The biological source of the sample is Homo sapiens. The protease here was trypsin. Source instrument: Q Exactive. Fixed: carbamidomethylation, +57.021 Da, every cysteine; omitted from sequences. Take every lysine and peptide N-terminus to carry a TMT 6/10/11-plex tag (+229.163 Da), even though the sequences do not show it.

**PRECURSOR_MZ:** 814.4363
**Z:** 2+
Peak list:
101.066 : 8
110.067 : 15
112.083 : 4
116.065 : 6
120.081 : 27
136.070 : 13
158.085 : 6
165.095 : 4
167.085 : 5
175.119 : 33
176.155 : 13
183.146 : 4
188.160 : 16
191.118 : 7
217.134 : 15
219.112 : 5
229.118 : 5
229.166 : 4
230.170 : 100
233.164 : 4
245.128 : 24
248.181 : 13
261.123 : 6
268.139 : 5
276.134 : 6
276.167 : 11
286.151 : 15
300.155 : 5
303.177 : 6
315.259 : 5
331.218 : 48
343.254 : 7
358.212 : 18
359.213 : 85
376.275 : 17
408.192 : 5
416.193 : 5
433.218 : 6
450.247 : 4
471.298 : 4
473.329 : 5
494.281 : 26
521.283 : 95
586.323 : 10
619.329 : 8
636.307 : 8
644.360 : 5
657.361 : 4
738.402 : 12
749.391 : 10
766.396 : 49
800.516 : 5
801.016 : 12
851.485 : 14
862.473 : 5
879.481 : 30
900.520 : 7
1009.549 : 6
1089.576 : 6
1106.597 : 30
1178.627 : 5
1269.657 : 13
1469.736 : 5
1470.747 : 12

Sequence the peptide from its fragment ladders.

For precursor m/z 814.4363 and charge 2+: neutral mass 1626.858 Da.

The y ions, taken from the C-terminus, build up from water plus a proton (19.018):
y1 175.119: +156.101 = R
y2 303.177: +128.058 = Q
y3 450.247: +147.070 = F
y4 521.283: +71.036 = A
y5 636.307: +115.024 = D
y6 749.391: +113.084 = L/I
y7 862.473: +113.082 = L/I
y8 1009.549: +147.076 = F
y9 1106.597: +97.048 = P
y10 1269.657: +163.060 = Y
Mass difference, last y ion to MH+: 358.21 = E with the terminal +229.16

b ladder (N-terminus first), start = proton (1.007):
b1 359.213: +358.206 = E with the terminal +229.16
b3 619.329: +260.116 = a gap that could be L/I + M(+15.99), or P + Y
b4 766.396: +147.067 = F
b5 879.481: +113.085 = L/I
b 1178.627: +299.146 = a gap that could be L/I + W
Delta (MH+ - H2O - last b): 431.23 = a gap, left open

This spectrum was matched to EYPFILDAFQR, which has a computed mass of 1626.861 Da. Telling L from I takes more than these masses.

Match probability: 99%
Labelled peaks: y1 (175.119), y2 (303.177), y3 (450.247), y4 (521.283), y5 (636.307), y6 (749.391), y7 (862.473), y8 (1009.549), y9 (1106.597), y10 (1269.657), b1 (359.213), b3 (619.329), b4 (766.396), b5 (879.481), b8 (1178.627), y2-NH3 (286.151), y3-NH3 (433.218), b7-H2O (1089.576), a1 (331.218), a2 (494.281), a4 (738.402), a5 (851.485), internal-AF-CO (191.118), internal-PF-CO (217.134), internal-AF (219.112), internal-LD (229.118), internal-PF (245.128), internal-YP (261.123), internal-FQ (276.134), internal-LDA (300.155), internal-PFI (358.212), internal-YPF (408.192), internal-PFIL (471.298), internal-PFILD (586.323), internal-PFILDA (657.361), Imm-F (120.081), whole tag (230.170)